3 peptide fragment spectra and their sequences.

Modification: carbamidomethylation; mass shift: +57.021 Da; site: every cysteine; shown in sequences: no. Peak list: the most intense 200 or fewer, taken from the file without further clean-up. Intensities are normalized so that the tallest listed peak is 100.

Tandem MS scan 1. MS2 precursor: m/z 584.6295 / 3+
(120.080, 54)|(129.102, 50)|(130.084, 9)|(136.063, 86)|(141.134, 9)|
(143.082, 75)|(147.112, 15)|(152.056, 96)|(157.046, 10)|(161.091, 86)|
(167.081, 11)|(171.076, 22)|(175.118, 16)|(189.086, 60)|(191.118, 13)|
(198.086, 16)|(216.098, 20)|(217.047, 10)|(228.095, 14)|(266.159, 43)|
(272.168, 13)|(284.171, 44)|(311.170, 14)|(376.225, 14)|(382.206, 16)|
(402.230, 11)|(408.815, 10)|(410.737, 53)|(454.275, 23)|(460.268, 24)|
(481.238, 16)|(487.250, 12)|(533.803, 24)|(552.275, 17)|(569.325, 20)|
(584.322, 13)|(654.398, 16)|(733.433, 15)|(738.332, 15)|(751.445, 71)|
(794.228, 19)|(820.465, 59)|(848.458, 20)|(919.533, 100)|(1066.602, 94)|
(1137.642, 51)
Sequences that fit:
1) STGGTLAFVS(ph)PSLAVHK, 90%
Chemical formula: C75H123N20O26P | Specificity: one end was not made by the enzyme
Ion assignments: 147.112 y1+, 284.171 y2+, 454.275 y4+, 654.398 y6+, 751.445 y7+, 376.225 y7++, 189.086 b2+, 129.102 y1-H2O+, 130.084 y1-NH3+, 266.159 y2-H2O+, 733.433 y7-H2O+, 820.465 y8-H3PO4+, 410.737 y8-H3PO4++, 919.533 y9-H3PO4+, 460.268 y9-H3PO4++, 1066.602 y10-H3PO4+, 533.803 y10-H3PO4++, 1137.642 y11-H3PO4+, 569.325 y11-H3PO4++, 171.076 b2-H2O+, 228.095 b3-H2O+, 161.091 a2+, 198.086 TGG-H2O internal, 216.098 TGG internal, 120.080 imm. F

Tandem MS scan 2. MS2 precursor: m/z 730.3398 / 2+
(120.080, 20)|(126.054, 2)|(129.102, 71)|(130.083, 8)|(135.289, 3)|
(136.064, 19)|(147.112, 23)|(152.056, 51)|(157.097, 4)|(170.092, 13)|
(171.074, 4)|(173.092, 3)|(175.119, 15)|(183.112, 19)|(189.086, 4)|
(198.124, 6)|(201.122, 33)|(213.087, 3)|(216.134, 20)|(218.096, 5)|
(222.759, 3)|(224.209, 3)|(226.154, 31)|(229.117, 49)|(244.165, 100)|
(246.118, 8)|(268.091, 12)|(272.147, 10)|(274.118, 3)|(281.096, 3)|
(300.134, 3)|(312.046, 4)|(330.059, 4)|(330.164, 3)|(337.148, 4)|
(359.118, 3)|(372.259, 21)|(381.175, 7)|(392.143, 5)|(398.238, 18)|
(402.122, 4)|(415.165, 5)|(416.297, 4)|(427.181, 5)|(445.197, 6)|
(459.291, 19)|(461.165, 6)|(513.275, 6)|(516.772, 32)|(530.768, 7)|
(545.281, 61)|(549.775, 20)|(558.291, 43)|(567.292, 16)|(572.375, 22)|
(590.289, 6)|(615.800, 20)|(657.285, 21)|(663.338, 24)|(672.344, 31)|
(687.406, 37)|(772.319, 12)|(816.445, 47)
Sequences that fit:
1) LDTS(ph)FEDLSKPK, 98%
Chemical formula: C61H99N14O25P | Specificity: one end was not made by the enzyme
Ion assignments: 147.112 y1+, 244.165 y2+, 372.259 y3+, 459.291 y4+, 572.375 y5+, 687.406 y6+, 816.445 y7+, 229.117 b2+, 330.164 b3+, 657.285 b11++, 129.102 y1-H2O+, 226.154 y2-H2O+, 516.772 y9-H3PO4++, 567.292 y10-H3PO4++, 201.122 a2+, 198.124 SK-H2O internal, 216.134 SK internal, 392.143 FED internal, 120.080 imm. F

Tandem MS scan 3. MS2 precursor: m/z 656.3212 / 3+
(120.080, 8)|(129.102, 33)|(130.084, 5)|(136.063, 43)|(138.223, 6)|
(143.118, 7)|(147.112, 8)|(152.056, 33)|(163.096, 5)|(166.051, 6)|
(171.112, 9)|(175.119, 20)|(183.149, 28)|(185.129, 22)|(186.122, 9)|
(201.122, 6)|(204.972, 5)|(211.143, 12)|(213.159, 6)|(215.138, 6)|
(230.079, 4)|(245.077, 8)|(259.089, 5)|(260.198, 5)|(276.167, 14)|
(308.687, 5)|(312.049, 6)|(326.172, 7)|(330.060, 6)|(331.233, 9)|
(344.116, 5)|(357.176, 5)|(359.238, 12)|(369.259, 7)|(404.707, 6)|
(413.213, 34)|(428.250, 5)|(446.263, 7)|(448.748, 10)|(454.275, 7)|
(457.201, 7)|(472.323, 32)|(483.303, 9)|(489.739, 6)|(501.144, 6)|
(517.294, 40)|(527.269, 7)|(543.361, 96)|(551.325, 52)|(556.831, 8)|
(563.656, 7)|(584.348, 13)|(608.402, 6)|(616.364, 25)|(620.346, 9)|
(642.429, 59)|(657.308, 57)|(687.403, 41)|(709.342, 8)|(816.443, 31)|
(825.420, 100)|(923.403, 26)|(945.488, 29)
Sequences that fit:
1) RVLNTGS(ph)DVEEAVADALK, 95%
Chemical formula: C79H136N23O33P | Specificity: one end was not made by the enzyme
Ion assignments: 147.112 y1+, 260.198 y2+, 331.233 y3+, 446.263 y4+, 517.294 y5+, 616.364 y6+, 308.687 y6++, 687.403 y7+, 816.443 y8+, 945.488 y9+, 369.259 b3+, 483.303 b4+, 584.348 b5+, 923.403 b8+, 129.102 y1-H2O+, 130.084 y1-NH3+, 428.250 y4-H2O+, 120.080 b2-NH3++, 825.420 b8-H3PO4+, 413.213 b8-H3PO4++, 527.269 b10-H3PO4++, 357.176 AVAD internal

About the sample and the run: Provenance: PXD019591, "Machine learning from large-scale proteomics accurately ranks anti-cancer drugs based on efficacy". Taxon: Homo sapiens. Digestion protease: trypsin. Spectra were acquired on Q Exactive Plus.